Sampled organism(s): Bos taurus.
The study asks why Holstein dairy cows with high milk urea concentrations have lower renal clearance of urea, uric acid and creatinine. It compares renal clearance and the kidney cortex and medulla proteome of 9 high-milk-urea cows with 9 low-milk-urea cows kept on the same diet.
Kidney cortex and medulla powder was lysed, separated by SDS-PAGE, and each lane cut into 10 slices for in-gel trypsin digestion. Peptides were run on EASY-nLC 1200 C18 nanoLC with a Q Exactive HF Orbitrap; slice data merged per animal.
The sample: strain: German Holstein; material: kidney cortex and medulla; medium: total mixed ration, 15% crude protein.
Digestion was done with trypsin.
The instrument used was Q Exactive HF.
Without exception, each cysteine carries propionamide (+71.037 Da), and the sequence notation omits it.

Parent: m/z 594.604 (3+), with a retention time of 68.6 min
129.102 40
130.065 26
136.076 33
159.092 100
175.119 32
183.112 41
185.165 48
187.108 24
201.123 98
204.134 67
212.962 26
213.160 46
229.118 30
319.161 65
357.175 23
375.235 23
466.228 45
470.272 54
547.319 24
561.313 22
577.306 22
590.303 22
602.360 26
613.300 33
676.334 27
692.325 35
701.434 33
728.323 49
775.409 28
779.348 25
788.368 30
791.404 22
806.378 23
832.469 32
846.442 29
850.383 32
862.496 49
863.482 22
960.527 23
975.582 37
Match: EVVCHASAWDFFN[Deamidated]GK (90%)
Molecular formula: C81H112N20O24S | Intensity explained: 41% | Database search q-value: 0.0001 | Measured neutral mass: 1780.790 Da | Order not shown by the fragments: E1-V2, V3-W9, G14-K15
Assignments: y2 = 204.134; y3 = 319.161; y4 = 466.228; y5 = 613.300; y6 = 728.323; b2 = 229.118; y1-H2O = 129.102; y2-NH3 = 187.108; b7-H2O = 779.348; b8-H2O = 850.383; a2 = 201.123; Imm-W = 159.092